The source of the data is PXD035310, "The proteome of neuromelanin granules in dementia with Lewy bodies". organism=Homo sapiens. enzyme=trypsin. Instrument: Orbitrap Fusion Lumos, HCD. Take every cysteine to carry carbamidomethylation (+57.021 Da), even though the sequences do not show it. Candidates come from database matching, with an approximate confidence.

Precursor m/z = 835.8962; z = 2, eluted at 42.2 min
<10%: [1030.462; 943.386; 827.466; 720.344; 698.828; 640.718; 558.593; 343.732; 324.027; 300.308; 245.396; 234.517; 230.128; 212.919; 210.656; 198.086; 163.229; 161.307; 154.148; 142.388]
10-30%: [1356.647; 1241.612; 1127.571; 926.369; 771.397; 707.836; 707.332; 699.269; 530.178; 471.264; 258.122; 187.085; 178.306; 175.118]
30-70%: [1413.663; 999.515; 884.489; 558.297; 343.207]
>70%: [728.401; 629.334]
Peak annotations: 175.118: y1 +R | 343.207: y3 +PA | 471.264: y4 +Q | 558.297: y5 +S | 629.334: y6 +A | 728.401: y7 +V | 827.466: y8 +V | 884.489: y9 +G | 999.515: y10 +D | 1127.571: y11 +Q | 1241.612: y12 +N | 1356.647: y13 +N[Deamidated] | 1413.663: y14 +G | 707.332: y14^2 | 258.122: b2 +AW | 943.386: b9 | 698.828: y14-NH3^2 | 926.369: b9-NH3 | 230.128: a2 | 707.836: y14^2 iso1
Best hit: AWGN[Deamidated]NQDGVVASQPAR
Probability: 0.95
Monoisotopic mass: 1669.7808 Da
Matched intensity: 77%
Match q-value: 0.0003
Taxon: Homo sapiens
Order taken from the database: A1-W2, P14-A15